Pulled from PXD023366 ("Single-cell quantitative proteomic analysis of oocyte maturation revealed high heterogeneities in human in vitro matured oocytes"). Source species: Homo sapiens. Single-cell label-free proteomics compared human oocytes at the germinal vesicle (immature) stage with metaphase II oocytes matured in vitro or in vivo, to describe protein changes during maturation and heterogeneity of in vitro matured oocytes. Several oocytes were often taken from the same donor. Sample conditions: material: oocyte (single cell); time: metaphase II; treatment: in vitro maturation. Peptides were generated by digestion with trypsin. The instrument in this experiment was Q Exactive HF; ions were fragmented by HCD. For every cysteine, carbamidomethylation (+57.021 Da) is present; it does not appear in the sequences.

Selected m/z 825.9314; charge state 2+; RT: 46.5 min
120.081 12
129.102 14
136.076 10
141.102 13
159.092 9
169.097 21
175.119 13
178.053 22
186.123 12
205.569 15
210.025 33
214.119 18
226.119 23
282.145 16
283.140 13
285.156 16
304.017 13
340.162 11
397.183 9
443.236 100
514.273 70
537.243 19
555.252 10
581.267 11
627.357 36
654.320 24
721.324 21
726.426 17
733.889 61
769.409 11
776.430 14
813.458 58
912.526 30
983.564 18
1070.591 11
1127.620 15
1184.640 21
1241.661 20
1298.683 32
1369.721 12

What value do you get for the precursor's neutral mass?
1649.848 Da, from (m/z − 1.00728) × 2.

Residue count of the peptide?
Peptide length = 19 residues.

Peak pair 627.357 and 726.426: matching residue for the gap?
A residue mass of 99.068, that of valine (V), matches the observed gap of 99.069.

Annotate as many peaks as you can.
y1 175.12
y4 443.24
y5 514.27
y6 627.36
y7 726.43
y8 813.46
y9 912.53
y10 983.56
y11 1070.59
y12 1127.62
y13 1184.64
y14 1241.66
y15 1298.68
y16 1369.72
y17^2 733.89
y18^2 769.41
b3 282.15
b8 581.27
b10-H2O 721.32
int. AP-CO 141.10
int. AP 169.10
int. PAG 226.12
int. APN 283.14
int. APNG 340.16
int. PAGGGG 397.18

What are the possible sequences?
[Acetyl]-AAPAGGGGSAVSVLAPNGR, probability 99%

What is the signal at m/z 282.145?
The m/z 282.145 peak is b3, meaning the first 3 residues (AAP), charge 1+.

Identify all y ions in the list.
y1, y4, y5, y6, y7, y8, y9, y10, y11, y12, y13, y14, y15, y16, y17 and y18.

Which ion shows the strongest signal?
It is y4 at m/z 443.236: the last 4 residues (PNGR), charge 1+.

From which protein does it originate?
Tether containing UBX domain for GLUT4 (ASPSCR1, Q9BZE9), residues 2 to 20.